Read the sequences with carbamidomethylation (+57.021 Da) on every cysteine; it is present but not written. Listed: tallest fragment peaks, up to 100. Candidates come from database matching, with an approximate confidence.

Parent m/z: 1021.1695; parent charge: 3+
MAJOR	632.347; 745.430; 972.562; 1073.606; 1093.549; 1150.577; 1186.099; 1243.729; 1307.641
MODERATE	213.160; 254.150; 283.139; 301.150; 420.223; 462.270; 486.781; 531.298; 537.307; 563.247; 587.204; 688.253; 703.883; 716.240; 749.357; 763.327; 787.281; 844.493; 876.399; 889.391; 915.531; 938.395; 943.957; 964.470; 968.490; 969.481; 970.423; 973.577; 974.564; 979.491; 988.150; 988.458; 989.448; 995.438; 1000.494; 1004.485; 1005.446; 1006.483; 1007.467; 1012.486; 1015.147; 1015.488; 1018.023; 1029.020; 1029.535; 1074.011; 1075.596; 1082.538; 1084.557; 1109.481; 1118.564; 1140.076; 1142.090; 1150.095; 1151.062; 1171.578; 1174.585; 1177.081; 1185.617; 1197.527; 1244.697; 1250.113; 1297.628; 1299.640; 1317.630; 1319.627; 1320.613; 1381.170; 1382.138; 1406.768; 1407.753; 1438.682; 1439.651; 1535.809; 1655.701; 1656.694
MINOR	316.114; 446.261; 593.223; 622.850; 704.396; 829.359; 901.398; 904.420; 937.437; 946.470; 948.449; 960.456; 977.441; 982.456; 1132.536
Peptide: VSNFDEALEVANNTEYGLTGAVITNNRK plus a sodium ion in place of a proton (+21.982 Da), site not determined (90%)
Source protein: 1-pyrroline-5-carboxylate dehydrogenase (rocA, A0ABM5M4L2)
Marked peaks: 972.562 = y9; 1073.606 = y10; 745.430 = y6; 1243.729 = y12; 1093.549 = y20²⁺; 1307.641 = y24²⁺; 632.347 = y5; 844.493 = y7; 1185.617 = y22²⁺; 1150.095 = y21²⁺; 1406.768 = y13; 968.490 = y18²⁺; 1250.113 = y23²⁺; 213.160 = int VI; 1015.488 = prec-NH3³⁺; 915.531 = y8; 537.307 = y10²⁺; 1381.170 = y25²⁺; 1018.023 = y19²⁺; 1656.694 = b15 13C; 531.298 = y4; 1177.081 = y22-NH3²⁺; 563.247 = b5; 283.139 = b3-H2O; 763.327 = b7; 301.150 = b3; 1655.701 = b15; 1535.809 = y14; 486.781 = y9²⁺; 876.399 = b8; 1084.557 = y20-H2O²⁺; 1197.527 = b11; 703.883 = y13²⁺; 1109.481 = b10-NH3; 1015.147 = prec-H2O³⁺; 316.114 = int DEA

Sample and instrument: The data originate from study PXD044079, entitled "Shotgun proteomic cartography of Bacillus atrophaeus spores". The material is from Bacillus atrophaeus ATCC 9372. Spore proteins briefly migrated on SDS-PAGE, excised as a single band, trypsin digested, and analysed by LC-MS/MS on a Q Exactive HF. The sample: strain: ATCC 9372; material: spores; extract: SDS-PAGE single band, trypsin digest. For digestion, trypsin was used. These spectra were measured on Q Exactive HF.